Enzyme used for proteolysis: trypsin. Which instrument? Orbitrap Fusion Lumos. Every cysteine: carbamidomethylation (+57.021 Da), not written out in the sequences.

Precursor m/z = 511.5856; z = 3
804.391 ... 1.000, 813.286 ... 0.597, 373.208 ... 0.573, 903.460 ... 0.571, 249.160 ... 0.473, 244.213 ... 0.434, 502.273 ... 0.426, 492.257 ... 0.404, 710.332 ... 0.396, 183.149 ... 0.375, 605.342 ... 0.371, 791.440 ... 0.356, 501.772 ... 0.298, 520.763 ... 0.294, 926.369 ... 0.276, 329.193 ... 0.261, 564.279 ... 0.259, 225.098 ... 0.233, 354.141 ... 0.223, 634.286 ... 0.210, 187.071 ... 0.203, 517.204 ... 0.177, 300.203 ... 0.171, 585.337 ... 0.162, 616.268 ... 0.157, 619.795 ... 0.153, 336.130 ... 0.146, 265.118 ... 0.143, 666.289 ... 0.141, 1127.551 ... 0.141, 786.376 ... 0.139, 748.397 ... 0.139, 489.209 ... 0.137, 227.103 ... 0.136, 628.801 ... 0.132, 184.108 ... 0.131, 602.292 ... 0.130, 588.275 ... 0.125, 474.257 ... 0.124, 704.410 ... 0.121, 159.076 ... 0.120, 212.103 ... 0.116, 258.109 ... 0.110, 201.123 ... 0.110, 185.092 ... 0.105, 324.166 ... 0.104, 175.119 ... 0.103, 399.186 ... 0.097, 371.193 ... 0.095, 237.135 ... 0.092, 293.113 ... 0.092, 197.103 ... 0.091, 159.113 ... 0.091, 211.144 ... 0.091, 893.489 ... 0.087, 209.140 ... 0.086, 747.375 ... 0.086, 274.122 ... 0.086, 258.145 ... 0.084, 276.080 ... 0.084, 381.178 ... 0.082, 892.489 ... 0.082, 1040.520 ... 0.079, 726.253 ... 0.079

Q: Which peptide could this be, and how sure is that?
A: IYESHVGICTPEK (prob. 99%)

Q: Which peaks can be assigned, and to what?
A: 249.160 a2, 258.145 y2-H2O, 324.166 internal SHV, 336.130 internal ESH-H2O, 354.141 internal ESH, 373.208 y3, 474.257 y4, 517.204 internal YESH, 520.763 y9++, 564.279 y10++, 619.795 y11-H2O++, 628.801 y11++, 634.286 y5, 710.332 y12++, 747.375 y6, 786.376 b7, 804.391 y7, 903.460 y8, 1040.520 y9, 1127.551 y10
Looks chimeric with: QTSVLYGPR, charge 2, m/z 510.78; its peaks: 175.119 y1, 329.193 y3, 492.257 y4, 605.342 y5, 704.410 y6, 791.440 y7, 892.489 y8